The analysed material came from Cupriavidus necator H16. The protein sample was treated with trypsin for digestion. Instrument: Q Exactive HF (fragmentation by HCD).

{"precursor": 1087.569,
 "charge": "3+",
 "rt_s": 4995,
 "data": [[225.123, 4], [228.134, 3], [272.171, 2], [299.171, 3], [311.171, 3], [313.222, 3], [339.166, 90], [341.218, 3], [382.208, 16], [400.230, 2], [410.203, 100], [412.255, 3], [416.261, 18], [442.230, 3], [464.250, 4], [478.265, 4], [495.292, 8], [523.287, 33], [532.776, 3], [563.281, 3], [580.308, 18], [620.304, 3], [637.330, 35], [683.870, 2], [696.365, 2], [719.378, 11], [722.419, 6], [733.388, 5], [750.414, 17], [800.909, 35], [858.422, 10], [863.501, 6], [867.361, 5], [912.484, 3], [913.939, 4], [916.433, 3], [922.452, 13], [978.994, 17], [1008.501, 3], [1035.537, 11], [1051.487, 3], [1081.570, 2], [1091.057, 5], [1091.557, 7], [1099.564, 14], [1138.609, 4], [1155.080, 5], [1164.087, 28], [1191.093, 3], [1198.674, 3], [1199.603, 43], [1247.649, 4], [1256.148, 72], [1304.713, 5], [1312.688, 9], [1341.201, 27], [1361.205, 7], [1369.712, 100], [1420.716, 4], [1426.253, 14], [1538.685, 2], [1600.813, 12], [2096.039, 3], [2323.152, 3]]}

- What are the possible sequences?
  [Gln->pyro-Glu]-QLNALGGILAEQLLQDYPLYTFREDQLR (confidence 99%)

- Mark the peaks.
  225.123  b2
228.134  int LN
299.171  int LNA
311.171  a3
339.166  b3
341.218  int LGGI
382.208  a4
410.203  b4
412.255  int LNAL
416.261  y3
442.230  int LAEQ
495.292  a5
523.287  b5
532.776  y8++
563.281  b6-NH3
580.308  b6
620.304  b7-NH3
637.330  b7
719.378  y11++
722.419  a8
733.388  b8-NH3
750.414  b8
800.909  y12++
858.422  y13++
863.501  b9
913.939  y14-NH3++
922.452  y14++
978.994  y15++
1035.537  y16++
1081.570  precursor-H2O+++
1091.057  y17-NH3++
1091.557  y17-NH3++ isotope
1099.564  y17++
1155.080  y18-H2O++
1164.087  y18++
1191.093  y19-NH3++
1199.603  y19++
1256.148  y20++
1304.713  b13
1312.688  y21++
1341.201  y22++
1361.205  y23-NH3++
1369.712  y23++
1420.716  y11-NH3
1426.253  y24++
1600.813  y12